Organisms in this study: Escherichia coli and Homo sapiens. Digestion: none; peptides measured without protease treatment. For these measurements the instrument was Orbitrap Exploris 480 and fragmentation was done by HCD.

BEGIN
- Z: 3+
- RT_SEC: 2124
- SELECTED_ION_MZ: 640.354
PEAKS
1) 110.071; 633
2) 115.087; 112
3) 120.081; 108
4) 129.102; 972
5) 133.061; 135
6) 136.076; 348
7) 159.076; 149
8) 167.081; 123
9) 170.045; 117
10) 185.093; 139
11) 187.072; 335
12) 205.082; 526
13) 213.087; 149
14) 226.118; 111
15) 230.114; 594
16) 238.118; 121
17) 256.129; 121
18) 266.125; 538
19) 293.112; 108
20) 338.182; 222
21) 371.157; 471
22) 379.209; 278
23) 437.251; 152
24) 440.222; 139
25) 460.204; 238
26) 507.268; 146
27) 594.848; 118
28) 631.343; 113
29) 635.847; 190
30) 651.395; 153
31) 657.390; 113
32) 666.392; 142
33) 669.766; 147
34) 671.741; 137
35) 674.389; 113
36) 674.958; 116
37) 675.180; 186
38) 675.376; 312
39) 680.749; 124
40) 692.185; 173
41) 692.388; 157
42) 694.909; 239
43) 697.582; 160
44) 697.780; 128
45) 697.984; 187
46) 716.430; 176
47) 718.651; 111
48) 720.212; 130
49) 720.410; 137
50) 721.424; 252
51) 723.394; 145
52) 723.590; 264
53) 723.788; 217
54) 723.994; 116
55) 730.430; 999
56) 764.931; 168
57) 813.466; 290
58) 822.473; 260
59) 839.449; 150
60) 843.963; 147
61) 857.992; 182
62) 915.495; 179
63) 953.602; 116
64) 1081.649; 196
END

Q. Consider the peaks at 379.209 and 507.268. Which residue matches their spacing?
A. Measured gap 128.059 versus residue mass 128.059: a match to glutamine (Q).

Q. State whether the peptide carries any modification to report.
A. No modification to report.

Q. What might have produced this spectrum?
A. GAHLQGGAKRVIISAPSADA, 99%

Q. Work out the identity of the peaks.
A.
y2	205.082
y5	460.204
b3	266.125
b4	379.209
b5	507.268
b12++	594.848
b13++	651.395
b14++	694.909
b15++	730.430
b17++	822.473
b18++	857.992
b19++	915.495
y2-H2O	187.072
b15-H2O++	721.424
b17-H2O++	813.466
internal SAP-H2O	238.118
internal SAP	256.129
internal PSAD	371.157
immonium H	110.071

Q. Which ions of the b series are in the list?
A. b3, b4, b5, b12, b13, b14, b15, b17, b18 and b19.

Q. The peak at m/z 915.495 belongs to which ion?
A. m/z 915.495 is labelled b19++, which refers to the first 19 residues (GAHLQGGAKRVIISAPSAD), charge 2+.

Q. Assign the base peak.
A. m/z 730.430 is b15++: the first 15 residues (GAHLQGGAKRVIISA), charge 2+.